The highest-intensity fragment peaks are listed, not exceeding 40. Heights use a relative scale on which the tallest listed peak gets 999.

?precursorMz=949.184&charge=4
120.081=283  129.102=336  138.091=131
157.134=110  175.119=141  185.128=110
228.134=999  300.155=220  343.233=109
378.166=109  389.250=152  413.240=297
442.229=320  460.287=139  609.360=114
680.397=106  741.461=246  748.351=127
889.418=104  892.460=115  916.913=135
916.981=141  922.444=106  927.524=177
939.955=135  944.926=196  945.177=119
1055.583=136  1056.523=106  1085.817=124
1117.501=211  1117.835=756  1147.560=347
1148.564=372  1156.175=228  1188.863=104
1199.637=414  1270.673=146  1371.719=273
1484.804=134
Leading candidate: INVDPGTM[+15.9949]SPYQHGEVFVTDDGAETDLDLGHYER [45%] / INVDP[+15.9949]GTMSPYQHGEVFVTDDGAETDLDLGHYER [15%]
Too few site-determining ions to place the modification firmly.
Measured neutral mass: 3792.707 Da
Fragment matches under the best match: 175.119 y1, 889.418 y7, 1085.817 y29³⁺, 228.134 b2, 442.229 b4, 944.926 b17²⁺, 120.081 Imm-F

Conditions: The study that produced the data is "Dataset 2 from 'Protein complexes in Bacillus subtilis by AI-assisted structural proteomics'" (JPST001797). The sample is from Bacillus subtilis subsp. subtilis str. 168. In-cell DSSO crosslinking, lysis, insoluble debris fraction, tryptic digestion, SCX enrichment/fractionation then peptide SEC; LC-MS/MS on Q Exactive HF with Ultimate 3000 UHPLC. Sample details: strain: 168; material: cell debris (insoluble fraction); treatment: in-cell crosslinking with DSSO; fraction: SCX 5. The enzyme used for digestion was trypsin. Instrument used: Q Exactive HF.